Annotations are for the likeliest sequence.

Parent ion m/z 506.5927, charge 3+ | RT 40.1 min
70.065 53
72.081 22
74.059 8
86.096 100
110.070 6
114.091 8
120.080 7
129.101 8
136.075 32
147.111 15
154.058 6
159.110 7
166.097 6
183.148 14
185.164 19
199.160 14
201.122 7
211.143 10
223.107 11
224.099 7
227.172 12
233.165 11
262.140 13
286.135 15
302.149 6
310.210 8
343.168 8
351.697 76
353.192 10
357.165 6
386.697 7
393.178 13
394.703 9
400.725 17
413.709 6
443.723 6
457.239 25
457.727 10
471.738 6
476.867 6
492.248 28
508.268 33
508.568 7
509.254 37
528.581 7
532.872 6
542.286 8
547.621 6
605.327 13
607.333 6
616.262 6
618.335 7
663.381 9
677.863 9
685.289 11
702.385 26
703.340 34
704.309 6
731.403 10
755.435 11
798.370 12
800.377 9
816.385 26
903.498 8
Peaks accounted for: y1 +K = 147.111, y1^2 = 74.059, y2 +D = 262.140, y3 +M = 393.178, y4 +V = 492.248, y5 +I = 605.327, y6 +P = 702.385, y6^2 = 351.697, y12^2 = 677.863, b5 = 616.262, b7 +SL = 816.385, y1-H2O = 129.101, b6-H2O = 685.289, b7-H2O = 798.370, a2 = 223.107, internal LP-CO = 183.148, internal IS = 201.122, internal LP = 211.143, internal PIV = 310.210, Imm-P = 70.065, Imm-V = 72.081, Imm-L/I = 86.096, Imm-H = 110.070, Imm-Y = 136.075
Peptide call: YSDHISLPIVMDK
Probability correct: 99%
PTMs: none
Chemical formula: C68H108N16O21S
Mass error: -2.2 ppm
Matched intensity: 55%
Species: Methylotuvimicrobium alcaliphilum
Observed mass: 1516.756 Da
Stretches of unproven order: S2-I5, S6-L7

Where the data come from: This sample is of Methylotuvimicrobium alcaliphilum 20Z origin. Sample conditions: material: cells; medium: Pi medium with methane. Proteins were digested with trypsin. Data acquired on 6550 iFunnel Q-TOF LC/MS.